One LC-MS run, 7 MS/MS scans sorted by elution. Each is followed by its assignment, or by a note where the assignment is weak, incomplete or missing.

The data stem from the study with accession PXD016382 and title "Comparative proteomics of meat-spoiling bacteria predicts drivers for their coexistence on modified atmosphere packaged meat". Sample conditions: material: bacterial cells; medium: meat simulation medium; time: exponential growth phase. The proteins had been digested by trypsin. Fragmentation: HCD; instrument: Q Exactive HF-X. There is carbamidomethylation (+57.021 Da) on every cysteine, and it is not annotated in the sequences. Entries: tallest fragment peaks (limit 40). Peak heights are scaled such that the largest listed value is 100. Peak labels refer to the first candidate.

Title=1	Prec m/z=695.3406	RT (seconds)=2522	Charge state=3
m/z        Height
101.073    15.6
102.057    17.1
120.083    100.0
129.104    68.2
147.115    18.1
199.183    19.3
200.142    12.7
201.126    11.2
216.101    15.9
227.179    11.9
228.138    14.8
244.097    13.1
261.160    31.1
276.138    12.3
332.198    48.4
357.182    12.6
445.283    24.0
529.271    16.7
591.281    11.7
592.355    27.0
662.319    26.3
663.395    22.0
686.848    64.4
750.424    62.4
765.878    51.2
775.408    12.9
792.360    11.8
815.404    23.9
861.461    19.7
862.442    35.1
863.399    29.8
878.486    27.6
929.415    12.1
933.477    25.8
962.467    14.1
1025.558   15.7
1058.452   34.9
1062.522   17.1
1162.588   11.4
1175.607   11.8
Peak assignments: 147.12 -> y1, 261.16 -> y2, 332.20 -> y3, 445.28 -> y4, 592.36 -> y5, 663.40 -> y6, 750.42 -> y7, 878.49 -> y8, 1025.56 -> y9, 200.14 -> b2, 529.27 -> b5, 929.42 -> b9, 1058.45 -> b10, 129.10 -> y1-H2O, 861.46 -> y8-NH3, 216.10 -> internal QS, 244.10 -> internal NE, 276.14 -> internal FQ, 101.07 -> immonium Q, 102.06 -> immonium E, 120.08 -> immonium F
Matches:
1. AKDVDGNDNEFQSAFIANK via the M+1 peak | confident, 99%

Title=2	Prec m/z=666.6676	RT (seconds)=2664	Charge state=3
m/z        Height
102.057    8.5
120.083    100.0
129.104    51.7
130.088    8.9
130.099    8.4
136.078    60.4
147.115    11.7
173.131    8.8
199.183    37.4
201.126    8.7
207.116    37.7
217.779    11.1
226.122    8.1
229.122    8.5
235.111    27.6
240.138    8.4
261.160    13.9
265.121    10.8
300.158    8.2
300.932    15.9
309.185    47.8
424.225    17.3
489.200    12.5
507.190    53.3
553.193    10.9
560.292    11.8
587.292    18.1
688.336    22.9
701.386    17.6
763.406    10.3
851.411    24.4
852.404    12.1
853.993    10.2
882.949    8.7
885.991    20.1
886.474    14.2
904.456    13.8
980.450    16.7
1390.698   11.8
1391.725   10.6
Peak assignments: 147.12 -> y1, 261.16 -> y2, 424.23 -> y3, 587.29 -> y4, 688.34 -> y5, 851.41 -> y6, 980.45 -> y7, 1390.70 -> y11, 235.11 -> b2, 904.46 -> b8, 129.10 -> y1-H2O, 130.09 -> y1-NH3, 207.12 -> a2, 173.13 -> internal LS-CO, 201.13 -> internal LS, 265.12 -> internal YT, 102.06 -> immonium E, 120.08 -> immonium F, 136.08 -> immonium Y
Matches:
1. FSDEKPLSIEYTYYNK via the M+1 peak | confident, 99%

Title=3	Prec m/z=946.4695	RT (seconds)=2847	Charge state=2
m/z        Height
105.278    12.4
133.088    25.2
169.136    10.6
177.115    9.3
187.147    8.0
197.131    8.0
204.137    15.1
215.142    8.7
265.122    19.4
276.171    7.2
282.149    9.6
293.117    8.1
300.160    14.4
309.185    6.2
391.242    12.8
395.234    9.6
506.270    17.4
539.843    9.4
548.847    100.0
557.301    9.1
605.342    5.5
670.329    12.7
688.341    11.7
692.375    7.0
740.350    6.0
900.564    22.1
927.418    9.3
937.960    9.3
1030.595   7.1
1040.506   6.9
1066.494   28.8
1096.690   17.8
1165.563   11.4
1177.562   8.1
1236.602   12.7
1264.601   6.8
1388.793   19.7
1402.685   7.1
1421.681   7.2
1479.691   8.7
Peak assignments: 276.17 -> y2, 927.42 -> y7, 1040.51 -> y8, 1177.56 -> y9, 1264.60 -> y10, 1479.69 -> y12, 740.35 -> y12^2, 300.16 -> b3, 282.15 -> b3-H2O, 395.23 -> b4-H2O, 937.96 -> precursor-NH3^2
Matches:
1. [+27.9949]-GITINTSHIEYETETR | tentative, 40%

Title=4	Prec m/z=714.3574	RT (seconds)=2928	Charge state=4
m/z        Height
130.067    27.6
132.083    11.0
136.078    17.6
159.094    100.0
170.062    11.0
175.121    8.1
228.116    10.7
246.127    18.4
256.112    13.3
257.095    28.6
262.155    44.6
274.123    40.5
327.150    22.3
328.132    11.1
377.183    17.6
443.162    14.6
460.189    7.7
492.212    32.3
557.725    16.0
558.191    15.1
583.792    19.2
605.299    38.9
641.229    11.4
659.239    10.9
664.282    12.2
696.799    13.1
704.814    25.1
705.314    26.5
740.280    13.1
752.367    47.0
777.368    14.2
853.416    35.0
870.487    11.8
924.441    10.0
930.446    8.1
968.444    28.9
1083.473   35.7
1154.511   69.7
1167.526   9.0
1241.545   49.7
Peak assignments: no assignments
Matches: no peptide assigned

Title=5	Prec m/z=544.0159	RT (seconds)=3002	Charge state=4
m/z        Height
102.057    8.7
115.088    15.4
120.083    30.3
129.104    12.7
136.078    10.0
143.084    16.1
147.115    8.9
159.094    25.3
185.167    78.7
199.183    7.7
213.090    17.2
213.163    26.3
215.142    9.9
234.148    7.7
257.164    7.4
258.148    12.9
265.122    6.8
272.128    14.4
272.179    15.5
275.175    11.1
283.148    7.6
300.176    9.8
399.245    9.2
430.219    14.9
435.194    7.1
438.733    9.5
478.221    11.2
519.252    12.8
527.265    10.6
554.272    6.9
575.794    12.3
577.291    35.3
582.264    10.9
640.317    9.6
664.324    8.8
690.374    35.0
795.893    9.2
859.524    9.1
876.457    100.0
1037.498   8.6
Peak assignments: 147.12 -> y1, 275.18 -> y2, 527.27 -> y4, 664.32 -> y5, 1037.50 -> y8, 519.25 -> y8^2, 575.79 -> y9^2, 640.32 -> y10^2, 795.89 -> y13^2, 143.08 -> b2, 272.13 -> b3, 435.19 -> b4, 582.26 -> b5, 129.10 -> y1-H2O, 257.16 -> y2-H2O, 258.15 -> y2-NH3, 115.09 -> a2, 554.27 -> a5, 102.06 -> immonium E, 120.08 -> immonium F, 136.08 -> immonium Y
Matches:
1. AAEYFPDVEIMELHHDQK via the M+1 peak | confident, 99%

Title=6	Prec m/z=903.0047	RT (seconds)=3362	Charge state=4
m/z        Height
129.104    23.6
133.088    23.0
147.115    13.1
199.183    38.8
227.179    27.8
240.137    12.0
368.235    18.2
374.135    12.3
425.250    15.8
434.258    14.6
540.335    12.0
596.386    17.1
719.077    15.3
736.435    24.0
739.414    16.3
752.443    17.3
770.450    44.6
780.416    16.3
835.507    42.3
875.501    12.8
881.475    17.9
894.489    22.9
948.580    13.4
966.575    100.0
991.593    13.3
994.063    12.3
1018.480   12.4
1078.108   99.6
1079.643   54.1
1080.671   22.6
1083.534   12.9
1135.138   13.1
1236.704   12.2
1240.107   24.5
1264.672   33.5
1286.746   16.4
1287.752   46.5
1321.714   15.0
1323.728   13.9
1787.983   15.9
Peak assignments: 147.12 -> y1, 736.44 -> y6, 835.51 -> y7, 948.58 -> y8, 1236.70 -> y11, 1323.73 -> y12, 1787.98 -> y17, 894.49 -> y17^2, 994.06 -> y19^2, 1078.11 -> y21^2, 719.08 -> y21^3, 1135.14 -> y22^2, 1264.67 -> y25^2, 596.39 -> b6, 770.45 -> b8, 434.26 -> b9^2, 966.58 -> b10, 540.34 -> b11^2, 129.10 -> y1-H2O, 752.44 -> b8-H2O, 425.25 -> b9-H2O^2, 1321.71 -> b14-NH3, 240.14 -> internal PAA, 368.24 -> internal PAAK, 374.14 -> internal N[+0.9840]GSN
Matches:
1. KPATVVSSPVLN[+0.9840]GSNPAAKPGPNVSSSNIVTELFVK via the M+2 peak | fairly confident, 85%

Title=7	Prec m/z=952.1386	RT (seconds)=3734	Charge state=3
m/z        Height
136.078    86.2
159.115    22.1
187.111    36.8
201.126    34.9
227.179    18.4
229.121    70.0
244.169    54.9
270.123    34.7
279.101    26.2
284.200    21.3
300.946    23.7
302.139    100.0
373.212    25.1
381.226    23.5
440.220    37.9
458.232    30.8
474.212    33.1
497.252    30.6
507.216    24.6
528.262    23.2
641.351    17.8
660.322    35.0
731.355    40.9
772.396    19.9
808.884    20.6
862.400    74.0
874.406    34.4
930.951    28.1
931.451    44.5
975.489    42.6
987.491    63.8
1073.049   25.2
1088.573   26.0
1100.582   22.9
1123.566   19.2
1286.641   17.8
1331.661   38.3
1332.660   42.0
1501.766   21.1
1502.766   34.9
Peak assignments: 244.17 -> y2, 381.23 -> y3, 528.26 -> y4, 641.35 -> y5, 772.40 -> y6, 987.49 -> y8, 1100.58 -> y9, 1286.64 -> y11, 808.88 -> y14^2, 874.41 -> y15^2, 930.95 -> y16^2, 229.12 -> b2, 507.22 -> b4, 201.13 -> a2, 284.20 -> internal GLL, 373.21 -> internal TTGL, 458.23 -> internal ELSQ, 136.08 -> immonium Y, 931.45 -> y16^2 iso1
Matches:
1. LDYDTTGLLLMTNDGELSQMLM[+15.9949]HPK via the M+2 peak | confident, 98%